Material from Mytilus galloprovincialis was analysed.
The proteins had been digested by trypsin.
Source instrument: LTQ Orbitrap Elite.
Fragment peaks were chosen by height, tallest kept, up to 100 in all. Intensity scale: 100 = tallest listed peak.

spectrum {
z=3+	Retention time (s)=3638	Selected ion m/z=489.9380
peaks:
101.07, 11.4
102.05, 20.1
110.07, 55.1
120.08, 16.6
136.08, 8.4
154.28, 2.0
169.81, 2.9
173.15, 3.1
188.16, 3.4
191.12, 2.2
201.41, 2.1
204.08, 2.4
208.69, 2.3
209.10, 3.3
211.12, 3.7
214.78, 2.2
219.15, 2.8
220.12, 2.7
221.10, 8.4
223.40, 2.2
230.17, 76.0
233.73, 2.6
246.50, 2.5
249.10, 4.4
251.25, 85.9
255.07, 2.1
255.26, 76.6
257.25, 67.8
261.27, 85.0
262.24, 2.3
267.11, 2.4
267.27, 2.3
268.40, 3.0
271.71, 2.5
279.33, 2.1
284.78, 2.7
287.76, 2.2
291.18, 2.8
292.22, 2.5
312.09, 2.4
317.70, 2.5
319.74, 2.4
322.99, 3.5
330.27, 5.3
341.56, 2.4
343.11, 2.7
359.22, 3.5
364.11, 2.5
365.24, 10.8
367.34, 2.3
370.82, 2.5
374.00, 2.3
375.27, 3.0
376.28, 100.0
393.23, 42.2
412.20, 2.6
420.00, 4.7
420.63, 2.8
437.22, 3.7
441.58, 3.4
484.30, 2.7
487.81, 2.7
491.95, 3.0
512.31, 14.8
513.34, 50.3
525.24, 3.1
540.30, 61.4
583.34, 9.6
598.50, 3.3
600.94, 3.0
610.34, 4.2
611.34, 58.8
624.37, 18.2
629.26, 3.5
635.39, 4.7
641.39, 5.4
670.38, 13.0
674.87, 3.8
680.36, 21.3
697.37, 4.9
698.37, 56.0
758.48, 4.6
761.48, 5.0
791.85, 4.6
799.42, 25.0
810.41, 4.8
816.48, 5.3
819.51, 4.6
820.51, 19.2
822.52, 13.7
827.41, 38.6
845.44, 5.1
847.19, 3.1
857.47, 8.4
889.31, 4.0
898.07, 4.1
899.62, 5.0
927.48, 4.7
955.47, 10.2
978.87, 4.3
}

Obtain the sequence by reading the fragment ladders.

Precursor: m/z 489.9380; charge: 3+; neutral mass: 1466.792 Da.

y ions in order from the C-terminus, measured from water plus a proton (19.018):
y1 376.28: +357.26 = K(+229.16)
y2 513.34: +137.06 = H
y3 641.39: +128.05 = Q
y5 857.47: +216.08 = a gap that fits D + T, or E + S (order open)
Delta (MH+ - last y): 610.33 = residues not identified by this step

b ions in order from the N-terminus, measured from a proton (1.007):
b1 393.23: +392.22 = Y with the terminal +229.16
b2 540.30: +147.07 = F
b3 611.34: +71.04 = A
b4 698.37: +87.03 = S
b5 827.41: +129.04 = E
b6 955.47: +128.06 = Q
Subtract the last b ion from the whole peptide (MH+, less water): 494.32 = a gap that fits H + K(+229.16) (order open)

For the matched peptide, [TMT6plex]-YFASEQHK[TMT6plex], the calculated mass is 1466.792 Da.

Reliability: almost certain, 99%
Peaks accounted for:
- y1, 376.28
- whole tag, 230.17
- b2, 540.30
- b3, 611.34
- b4, 698.37
- H immonium, 110.07
- y2, 513.34
- b1, 393.23
- b5, 827.41
- a5, 799.42
- b4-H2O, 680.36
- E immonium, 102.05
- y3-NH3, 624.37
- F immonium, 120.08
- a2, 512.31
- a4, 670.38
- Q immonium, 101.07
- a1, 365.24
- b6, 955.47
- a3, 583.34
- y5, 857.47
- Y immonium, 136.08
- y3, 641.39
- a6, 927.48